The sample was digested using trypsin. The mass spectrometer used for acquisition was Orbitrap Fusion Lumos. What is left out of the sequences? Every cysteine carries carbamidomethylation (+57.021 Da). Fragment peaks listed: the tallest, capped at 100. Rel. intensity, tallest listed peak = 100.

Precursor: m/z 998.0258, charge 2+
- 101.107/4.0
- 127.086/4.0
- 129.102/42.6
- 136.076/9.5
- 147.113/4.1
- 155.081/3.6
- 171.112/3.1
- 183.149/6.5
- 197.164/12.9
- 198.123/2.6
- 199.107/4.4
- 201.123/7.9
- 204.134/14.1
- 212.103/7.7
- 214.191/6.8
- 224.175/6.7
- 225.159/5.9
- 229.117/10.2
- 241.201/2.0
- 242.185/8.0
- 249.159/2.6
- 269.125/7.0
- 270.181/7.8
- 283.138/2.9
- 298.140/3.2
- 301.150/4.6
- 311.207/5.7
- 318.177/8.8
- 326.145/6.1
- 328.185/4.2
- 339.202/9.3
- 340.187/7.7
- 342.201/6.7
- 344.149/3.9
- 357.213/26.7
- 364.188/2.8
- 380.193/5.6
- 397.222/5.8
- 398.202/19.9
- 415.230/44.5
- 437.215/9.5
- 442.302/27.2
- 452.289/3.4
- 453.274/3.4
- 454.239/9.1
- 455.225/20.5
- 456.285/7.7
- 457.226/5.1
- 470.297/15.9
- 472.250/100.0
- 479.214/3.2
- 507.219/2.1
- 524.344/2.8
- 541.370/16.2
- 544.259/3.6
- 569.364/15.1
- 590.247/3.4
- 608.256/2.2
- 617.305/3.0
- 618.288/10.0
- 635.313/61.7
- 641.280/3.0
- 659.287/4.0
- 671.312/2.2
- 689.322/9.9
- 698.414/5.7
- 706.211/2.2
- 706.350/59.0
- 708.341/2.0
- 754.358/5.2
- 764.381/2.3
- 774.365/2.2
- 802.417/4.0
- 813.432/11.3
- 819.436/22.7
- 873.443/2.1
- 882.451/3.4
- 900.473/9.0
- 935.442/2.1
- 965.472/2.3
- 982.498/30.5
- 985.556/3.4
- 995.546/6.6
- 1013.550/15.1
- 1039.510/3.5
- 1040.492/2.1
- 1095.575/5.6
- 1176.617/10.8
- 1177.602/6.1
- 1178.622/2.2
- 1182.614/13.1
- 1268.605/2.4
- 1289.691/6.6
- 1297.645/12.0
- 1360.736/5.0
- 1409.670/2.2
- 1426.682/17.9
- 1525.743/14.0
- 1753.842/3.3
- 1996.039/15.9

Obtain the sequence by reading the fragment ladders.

The neutral mass is 1994.037 Da for the 2+ precursor at m/z 998.0258.

y series | from C-terminus | start H2O + H+ (19.018):
y1 147.113: +128.095 = K
y2 204.134: +57.021 = G
y3 318.177: +114.043 = N
y4 415.230: +97.053 = P
y5 472.250: +57.020 = G
y6 635.313: +163.063 = Y
y7 706.350: +71.037 = A
y8 819.436: +113.086 = L/I
y9 982.498: +163.062 = Y
y10 1095.575: +113.077 = L/I
y11 1182.614: +87.039 = S
y12 1297.645: +115.031 = D
y13 1426.682: +129.037 = E
y14 1525.743: +99.061 = V
The whole peptide (MH+) lies 469.30 above the last y ion, matching a gap (residues unknown)

b fragments, read from the N-terminus, starting with one proton (1.007):
b2 242.185: +241.178 = a gap (could be K + L/I, in either order)
b3 357.213: +115.028 = D
b4 470.297: +113.084 = L/I
b5 569.364: +99.067 = V
b6 698.414: +129.050 = E
b7 813.432: +115.018 = D
b8 900.473: +87.041 = S
b9 1013.550: +113.077 = L/I
b10 1176.617: +163.067 = Y
b11 1289.691: +113.074 = L/I
b12 1360.736: +71.045 = A

These singly charged ions give only part of the sequence: [gap 241.178]DLVEDSLYLAYGPNGK. Read L as L or I.

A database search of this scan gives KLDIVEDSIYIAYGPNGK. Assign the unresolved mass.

241.178: KL, 241.179 by calculation
The peptide's calculated mass is 1994.036 Da.

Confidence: 99%
Annotation: a1 101.107 | int(GP-CO) 127.086 | y1-H2O 129.102 | Y immonium 136.076 | y1 147.113 | int(GP) 155.081 | int(SI) 201.123 | y2 204.134 | int(PN) 212.103 | a2 214.191 | b2-H2O 224.175 | b2-NH3 225.159 | int(LD) 229.117 | b2 242.185 | int(GPN) 269.125 | y3-NH3 301.150 | y3 318.177 | int(GPNG) 326.145 | int(DIV) 328.185 | b3-H2O 339.202 | b3-NH3 340.187 | int(LDI) 342.201 | b3 357.213 | int(SIY) 364.188 | y4-H2O 397.222 | y4-NH3 398.202 | y4 415.230 | a4 442.302 | b4-H2O 452.289 | b4-NH3 453.274 | y5-NH3 455.225 | int(DIVE) 457.226 | b4 470.297 | y5 472.250 | int(DSIY) 479.214 | a5 541.370 | b5 569.364 | y6-NH3 618.288 | y6 635.313 | y7-NH3 689.322 | b6 698.414 | y7 706.350 | b7 813.432 | y8 819.436 | b8-H2O 882.451 | b8 900.473 | y9-NH3 965.472 | y9 982.498 | a9 985.556 | b9-H2O 995.546 | b9 1013.550 | y10 1095.575 | b10 1176.617 | y11 1182.614 | b11 1289.691 | y12 1297.645 | b12 1360.736 | y13 1426.682 | y14 1525.743